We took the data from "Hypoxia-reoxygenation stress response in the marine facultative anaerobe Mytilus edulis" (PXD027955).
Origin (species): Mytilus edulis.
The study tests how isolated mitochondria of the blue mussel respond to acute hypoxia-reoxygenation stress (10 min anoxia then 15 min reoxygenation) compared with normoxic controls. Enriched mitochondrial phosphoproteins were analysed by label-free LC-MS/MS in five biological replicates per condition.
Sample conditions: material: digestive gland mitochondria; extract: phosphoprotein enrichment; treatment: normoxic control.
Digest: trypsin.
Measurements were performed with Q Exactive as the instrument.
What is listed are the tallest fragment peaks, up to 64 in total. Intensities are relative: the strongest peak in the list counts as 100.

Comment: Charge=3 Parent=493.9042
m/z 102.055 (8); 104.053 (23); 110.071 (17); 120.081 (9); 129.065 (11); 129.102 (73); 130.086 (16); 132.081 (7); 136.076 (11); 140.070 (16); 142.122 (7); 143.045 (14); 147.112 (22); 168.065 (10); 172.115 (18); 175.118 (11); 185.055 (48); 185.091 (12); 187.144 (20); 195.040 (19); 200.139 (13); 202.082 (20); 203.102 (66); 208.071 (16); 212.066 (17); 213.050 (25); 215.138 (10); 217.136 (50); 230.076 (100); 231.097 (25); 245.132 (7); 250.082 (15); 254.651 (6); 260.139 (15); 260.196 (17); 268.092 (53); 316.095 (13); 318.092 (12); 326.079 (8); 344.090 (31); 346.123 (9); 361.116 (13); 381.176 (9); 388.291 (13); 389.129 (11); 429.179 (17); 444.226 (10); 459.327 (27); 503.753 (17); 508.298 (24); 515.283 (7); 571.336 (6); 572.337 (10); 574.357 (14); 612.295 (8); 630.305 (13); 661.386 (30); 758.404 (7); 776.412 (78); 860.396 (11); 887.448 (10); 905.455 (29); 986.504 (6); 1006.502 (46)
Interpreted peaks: 147.112 (y1); 260.196 (y2); 388.291 (y3); 459.327 (y4); 574.357 (y5); 661.386 (y6); 776.412 (y7); 905.455 (y8); 1006.502 (y9); 503.753 (y9^2); 230.076 (b2); 361.116 (b3); 129.102 (y1-H2O); 130.086 (y1-NH3); 758.404 (y7-H2O); 887.448 (y8-H2O); 444.226 (y8-H2O^2); 212.066 (b2-H2O); 213.050 (b2-NH3); 344.090 (b3-NH3); 202.082 (a2); 187.144 (int IT-CO); 200.139 (int AK); 203.102 (int TE-CO); 215.138 (int IT); 217.136 (int MI-CO); 231.097 (int TE); 245.132 (int MI); 318.092 (int DSD); 346.123 (int TED); 389.129 (int DSDA); 102.055 (imm. E); 104.053 (imm. M)
Proposed peptide: DNMITEDSDAKLK, 0.99
Formula: C60H102N16O25S
Theoretical neutral mass: 1478.6923 Da
Precursor mass error: -1.0 ppm
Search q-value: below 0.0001
Measured neutral mass: 1478.691 Da
Order not shown by the fragments: D1-N2